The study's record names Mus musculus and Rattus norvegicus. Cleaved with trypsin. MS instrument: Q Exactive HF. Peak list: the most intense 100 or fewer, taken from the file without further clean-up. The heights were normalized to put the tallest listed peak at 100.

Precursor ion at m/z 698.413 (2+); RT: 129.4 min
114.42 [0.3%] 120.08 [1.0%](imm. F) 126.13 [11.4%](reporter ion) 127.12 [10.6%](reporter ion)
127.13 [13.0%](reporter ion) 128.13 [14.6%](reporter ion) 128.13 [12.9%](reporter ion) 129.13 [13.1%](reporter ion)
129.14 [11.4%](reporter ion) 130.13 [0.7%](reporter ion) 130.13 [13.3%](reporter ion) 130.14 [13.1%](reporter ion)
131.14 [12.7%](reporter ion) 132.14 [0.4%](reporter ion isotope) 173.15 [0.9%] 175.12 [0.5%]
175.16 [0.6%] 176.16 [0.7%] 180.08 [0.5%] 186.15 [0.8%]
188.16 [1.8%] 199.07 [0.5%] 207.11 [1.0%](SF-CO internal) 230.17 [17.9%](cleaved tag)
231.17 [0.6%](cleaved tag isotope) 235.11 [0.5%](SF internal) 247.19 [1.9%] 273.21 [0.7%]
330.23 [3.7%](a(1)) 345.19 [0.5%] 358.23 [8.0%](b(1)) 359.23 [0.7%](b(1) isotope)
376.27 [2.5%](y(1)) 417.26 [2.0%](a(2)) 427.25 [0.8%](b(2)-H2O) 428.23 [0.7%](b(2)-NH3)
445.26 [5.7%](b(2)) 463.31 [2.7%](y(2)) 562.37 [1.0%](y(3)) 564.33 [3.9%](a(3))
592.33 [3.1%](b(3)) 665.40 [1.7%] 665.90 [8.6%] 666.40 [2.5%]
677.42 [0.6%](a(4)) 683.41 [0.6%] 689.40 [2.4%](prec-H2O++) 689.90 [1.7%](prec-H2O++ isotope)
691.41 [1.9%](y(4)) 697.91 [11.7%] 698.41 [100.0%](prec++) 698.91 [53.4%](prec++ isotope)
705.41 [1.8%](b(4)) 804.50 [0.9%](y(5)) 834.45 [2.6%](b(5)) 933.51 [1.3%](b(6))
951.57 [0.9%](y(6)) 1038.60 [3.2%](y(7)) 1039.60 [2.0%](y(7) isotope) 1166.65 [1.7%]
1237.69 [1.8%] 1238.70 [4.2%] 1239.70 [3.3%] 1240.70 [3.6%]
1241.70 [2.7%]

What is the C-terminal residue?
K, lysine.

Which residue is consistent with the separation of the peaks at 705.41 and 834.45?
The gap comes to 129.04. The residue that fits is glutamate (E), residue mass 129.04.

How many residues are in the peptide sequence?
The peptide is 8 residues long.

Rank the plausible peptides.
[+229.1629]-QSFIEVSK[+229.1629]
Assignment confidence: confident, 99%

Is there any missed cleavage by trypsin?
No missed cleavages.

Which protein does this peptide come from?
Ras-related protein R-Ras (Rras, D3Z8L7, Rattus norvegicus), residues 114 to 121.